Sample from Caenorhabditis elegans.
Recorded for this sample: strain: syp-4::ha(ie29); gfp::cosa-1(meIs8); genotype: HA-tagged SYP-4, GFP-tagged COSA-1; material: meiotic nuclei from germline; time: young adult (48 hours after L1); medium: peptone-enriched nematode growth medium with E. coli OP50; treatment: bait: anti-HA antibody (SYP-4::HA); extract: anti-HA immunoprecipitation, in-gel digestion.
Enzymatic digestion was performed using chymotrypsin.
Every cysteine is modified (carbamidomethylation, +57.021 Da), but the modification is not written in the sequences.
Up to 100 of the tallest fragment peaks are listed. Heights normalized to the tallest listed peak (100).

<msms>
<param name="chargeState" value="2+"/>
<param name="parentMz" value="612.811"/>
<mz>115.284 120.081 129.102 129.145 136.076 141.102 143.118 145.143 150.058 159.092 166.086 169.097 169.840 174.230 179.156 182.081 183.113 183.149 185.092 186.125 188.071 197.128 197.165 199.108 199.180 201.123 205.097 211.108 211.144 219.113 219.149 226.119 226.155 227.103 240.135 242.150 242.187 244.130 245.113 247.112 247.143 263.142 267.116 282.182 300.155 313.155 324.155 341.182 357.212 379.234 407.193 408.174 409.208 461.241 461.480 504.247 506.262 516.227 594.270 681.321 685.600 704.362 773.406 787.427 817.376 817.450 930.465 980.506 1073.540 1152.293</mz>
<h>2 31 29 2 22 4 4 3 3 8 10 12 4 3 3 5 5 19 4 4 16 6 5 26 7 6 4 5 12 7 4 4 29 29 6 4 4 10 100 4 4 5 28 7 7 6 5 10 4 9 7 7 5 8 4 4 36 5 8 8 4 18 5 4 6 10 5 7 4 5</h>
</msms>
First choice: KDIFAEIYPE
Estimated confidence: almost certain, 99%
Precursor neutral mass: 1223.607 Da
Specificity: one end was not made by the enzyme
Order not shown by the fragments: K1-D2, F4-E6, P9-E10
Assigned peaks:
120.081 → imm(F)
136.076 → imm(Y)
226.119 → b2-H2O
227.103 → b2-NH3
244.130 → b2
245.113 → y2
357.212 → b3
408.174 → y3
461.241 → int IFAE
704.362 → b6
817.450 → b7
980.506 → b8